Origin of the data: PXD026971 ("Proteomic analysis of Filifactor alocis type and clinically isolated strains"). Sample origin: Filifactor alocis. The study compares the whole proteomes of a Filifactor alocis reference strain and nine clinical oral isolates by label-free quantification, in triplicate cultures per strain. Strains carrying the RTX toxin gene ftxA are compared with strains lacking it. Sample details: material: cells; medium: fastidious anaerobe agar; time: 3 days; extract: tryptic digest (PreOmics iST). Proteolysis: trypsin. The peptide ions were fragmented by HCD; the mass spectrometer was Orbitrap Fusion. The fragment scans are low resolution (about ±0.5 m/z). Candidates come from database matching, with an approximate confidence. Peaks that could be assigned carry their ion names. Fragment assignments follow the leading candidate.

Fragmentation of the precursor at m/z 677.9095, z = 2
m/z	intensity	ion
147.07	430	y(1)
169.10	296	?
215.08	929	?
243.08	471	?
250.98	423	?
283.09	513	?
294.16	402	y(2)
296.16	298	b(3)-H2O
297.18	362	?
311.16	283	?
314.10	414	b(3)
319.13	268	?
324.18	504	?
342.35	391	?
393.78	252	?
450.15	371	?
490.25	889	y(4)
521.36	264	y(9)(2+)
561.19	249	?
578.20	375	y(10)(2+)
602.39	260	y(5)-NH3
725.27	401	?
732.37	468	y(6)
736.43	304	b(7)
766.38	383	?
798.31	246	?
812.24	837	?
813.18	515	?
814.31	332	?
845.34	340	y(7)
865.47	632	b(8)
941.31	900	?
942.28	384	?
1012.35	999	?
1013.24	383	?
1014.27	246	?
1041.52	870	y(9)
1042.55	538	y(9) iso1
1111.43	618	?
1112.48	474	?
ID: KANPVLLEPVFK 0.99
Modified residues: none | Matched intensity: 35% | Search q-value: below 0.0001 | Protein: Elongation factor G (fusA, D6GR12) | Location: 593-604 | Precursor neutral mass: 1353.804 Da | Order not fixed by the main ion series: K1-A2, P4-V5, P9-V10